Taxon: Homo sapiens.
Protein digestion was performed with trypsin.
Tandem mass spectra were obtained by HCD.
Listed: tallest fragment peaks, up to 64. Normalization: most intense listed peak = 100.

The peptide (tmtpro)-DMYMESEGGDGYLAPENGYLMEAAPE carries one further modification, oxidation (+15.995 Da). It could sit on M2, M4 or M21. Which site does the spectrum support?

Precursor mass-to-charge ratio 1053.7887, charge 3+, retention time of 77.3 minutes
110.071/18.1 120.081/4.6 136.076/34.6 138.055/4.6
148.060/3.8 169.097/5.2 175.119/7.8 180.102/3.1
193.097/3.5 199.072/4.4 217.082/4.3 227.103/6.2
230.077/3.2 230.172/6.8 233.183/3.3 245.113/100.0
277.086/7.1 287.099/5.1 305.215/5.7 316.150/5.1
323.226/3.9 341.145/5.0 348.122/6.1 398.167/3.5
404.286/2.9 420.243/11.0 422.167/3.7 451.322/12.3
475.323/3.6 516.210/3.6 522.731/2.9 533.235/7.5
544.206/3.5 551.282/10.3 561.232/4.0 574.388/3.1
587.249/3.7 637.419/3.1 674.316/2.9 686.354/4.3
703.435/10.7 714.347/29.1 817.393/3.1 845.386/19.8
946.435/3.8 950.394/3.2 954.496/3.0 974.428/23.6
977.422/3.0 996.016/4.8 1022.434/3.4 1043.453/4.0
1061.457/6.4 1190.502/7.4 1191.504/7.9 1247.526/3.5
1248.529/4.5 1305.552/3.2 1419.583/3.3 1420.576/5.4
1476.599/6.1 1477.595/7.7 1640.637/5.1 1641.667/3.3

Fits M21, not M4: b4 at 845.386, b5 at 974.428 and b7 at 1190.502. Ion(s) b3 at 714.347, b4 at 845.386 and b5 at 974.428: match for M21, no match for M2. The peptide is (tmtpro)-DMYMESEGGDGYLAPENGYLM(ox)EAAPE, with the modification on M21.

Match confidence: 0.99
Peak labels:
m/z 136.076: imm(Y)
m/z 148.060: y1
m/z 169.097: internal-AP
m/z 199.072: internal-ES-H2O
m/z 217.082: internal-ES
m/z 227.103: y2-H2O
m/z 230.077: internal-GGD
m/z 245.113: y2
m/z 277.086: internal-M(ox)E
m/z 287.099: internal-GGDG
m/z 305.215: cleaved tag
m/z 316.150: y3
m/z 341.145: internal-PEN
m/z 348.122: internal-MES
m/z 398.167: internal-PENG
m/z 420.243: b1
m/z 551.282: b2
m/z 561.232: internal-PENGY
m/z 674.316: internal-PENGYL
m/z 686.354: a3
m/z 714.347: b3
m/z 817.393: a4
m/z 845.386: b4
m/z 946.435: a5
m/z 974.428: b5
m/z 1043.453: b6-H2O
m/z 1061.457: b6
m/z 1190.502: b7
m/z 1191.504: b7 iso1
m/z 1247.526: b8
m/z 1248.529: b8 iso1
m/z 1419.583: b10
m/z 1420.576: b10 iso1
m/z 1476.599: b11
m/z 1477.595: b11 iso1